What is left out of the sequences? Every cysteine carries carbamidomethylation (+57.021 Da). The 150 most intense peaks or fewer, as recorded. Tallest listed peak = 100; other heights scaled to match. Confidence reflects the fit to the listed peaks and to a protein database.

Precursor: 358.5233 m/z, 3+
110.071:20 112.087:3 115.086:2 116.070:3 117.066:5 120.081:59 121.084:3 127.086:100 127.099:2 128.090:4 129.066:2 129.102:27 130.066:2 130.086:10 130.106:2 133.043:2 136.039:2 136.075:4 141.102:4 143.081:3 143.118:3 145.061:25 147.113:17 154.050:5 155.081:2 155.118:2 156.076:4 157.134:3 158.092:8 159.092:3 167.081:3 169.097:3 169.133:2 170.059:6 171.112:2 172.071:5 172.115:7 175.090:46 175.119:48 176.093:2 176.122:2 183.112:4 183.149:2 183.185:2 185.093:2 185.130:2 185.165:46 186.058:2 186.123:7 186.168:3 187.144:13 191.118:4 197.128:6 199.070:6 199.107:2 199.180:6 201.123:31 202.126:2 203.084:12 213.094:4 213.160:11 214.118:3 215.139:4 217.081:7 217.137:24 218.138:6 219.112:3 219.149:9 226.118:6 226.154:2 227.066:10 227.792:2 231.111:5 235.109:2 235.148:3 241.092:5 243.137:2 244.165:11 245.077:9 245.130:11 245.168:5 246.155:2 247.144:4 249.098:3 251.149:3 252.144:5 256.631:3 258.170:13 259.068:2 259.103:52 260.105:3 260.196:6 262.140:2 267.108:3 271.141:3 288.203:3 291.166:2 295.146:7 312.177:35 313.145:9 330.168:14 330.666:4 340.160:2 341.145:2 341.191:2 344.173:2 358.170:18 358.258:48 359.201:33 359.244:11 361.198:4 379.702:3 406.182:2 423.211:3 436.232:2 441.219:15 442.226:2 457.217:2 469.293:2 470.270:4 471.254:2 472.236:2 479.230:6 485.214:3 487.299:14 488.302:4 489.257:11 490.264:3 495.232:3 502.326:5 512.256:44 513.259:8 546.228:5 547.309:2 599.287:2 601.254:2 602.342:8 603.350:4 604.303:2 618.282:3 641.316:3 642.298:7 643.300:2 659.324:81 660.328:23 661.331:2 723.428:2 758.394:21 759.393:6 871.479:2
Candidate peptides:
* AMLVFAEHR (0.99)
PTMs: none; Chemical formula: C48H76N14O12S; Intensity explained: 36%; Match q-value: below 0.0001; Protein: Lysosomal Pro-X carboxypeptidase (Prcp, Q7TMR0); Residues: 113-121; Species: Mus musculus; Measured neutral mass: 1072.548 Da; Order taken from the database: A1-M2
Assigned peaks: imm. H at 110.07, imm. R-NH3 at 112.09, imm. F at 120.08, imm. F+i at 121.08, y(1)-NH3 at 158.09, a(2) at 175.09, y(1) at 175.12, a(2)+i at 176.09, y(1)+i at 176.12, b(2) at 203.08, y(4)(2+) at 256.63, y(7)(3+) at 291.17, y(2) at 312.18, y(5)(2+) at 330.17, y(5)(2+)+i at 330.67, y(6)(2+) at 379.70, y(3)-H2O at 423.21, y(3) at 441.22, y(3)+i at 442.23, int(FAEH) at 485.21, y(4)-NH3 at 495.23, y(4) at 512.26, y(4)+i at 513.26, y(5)-H2O at 641.32, y(5)-NH3 at 642.30, y(5)-NH3+i at 643.30, y(5) at 659.32, y(5)+i at 660.33, y(5)+2i at 661.33, y(6) at 758.39, y(6)+i at 759.39, y(7) at 871.48

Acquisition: Origin (species): Mus musculus. Proteins were cut into peptides with trypsin. The measurements used Orbitrap Exploris 480 as the mass spectrometer and HCD for fragmentation.